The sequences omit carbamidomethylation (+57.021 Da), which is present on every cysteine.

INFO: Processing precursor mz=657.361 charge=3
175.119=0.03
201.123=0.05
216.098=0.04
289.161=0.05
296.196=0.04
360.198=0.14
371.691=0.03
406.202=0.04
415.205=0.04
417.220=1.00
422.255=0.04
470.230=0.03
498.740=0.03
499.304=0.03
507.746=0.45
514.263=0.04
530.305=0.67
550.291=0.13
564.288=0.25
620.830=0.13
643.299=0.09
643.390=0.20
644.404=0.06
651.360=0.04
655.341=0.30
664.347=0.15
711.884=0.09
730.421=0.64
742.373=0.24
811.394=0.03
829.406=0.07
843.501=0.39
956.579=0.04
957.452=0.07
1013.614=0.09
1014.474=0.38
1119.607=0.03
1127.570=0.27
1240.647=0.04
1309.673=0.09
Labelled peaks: y1 +R 175.119, y2 +N 289.161, y3 +A 360.198, y4 +G 417.220, y5 +L 530.305, y6 +L 643.390, y7 +S 730.421, y8 +L 843.501, y8++ 422.255, y9 +L 956.579, y10 +G 1013.614, b4 514.263, b5 +E 643.299, b6 +V 742.373, b6++ 371.691, b7 +S 829.406, b7++ 415.205, b8 +Q 957.452, b9 +G 1014.474, b9++ 507.746, b10 +L 1127.570, b10++ 564.288, b11 +L 1240.647, b11++ 620.830, b12++ +S 664.347, b7-H2O 811.394, b7-H2O++ 406.202, b8-H2O++ 470.230, b9-H2O++ 498.740, b12-H2O 1309.673, b12-H2O++ 655.341, b13-H2O++ 711.884, p-H2O+++ 651.360, int. LS 201.123, int. SQ 216.098
Assignment: RDIEEVSQGLLSLLGANR, probability 0.99
Elemental formula: C83H144N26O29; Monoisotopic mass: 1969.0593 Da; Explained intensity: 96%; Bonds covered: 14 of 17; Observed mass: 1969.061 Da; Order not shown by the fragments: R1-E4

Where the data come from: Method used for fragmentation: HCD. No biological sample was used; the peptides were synthesised.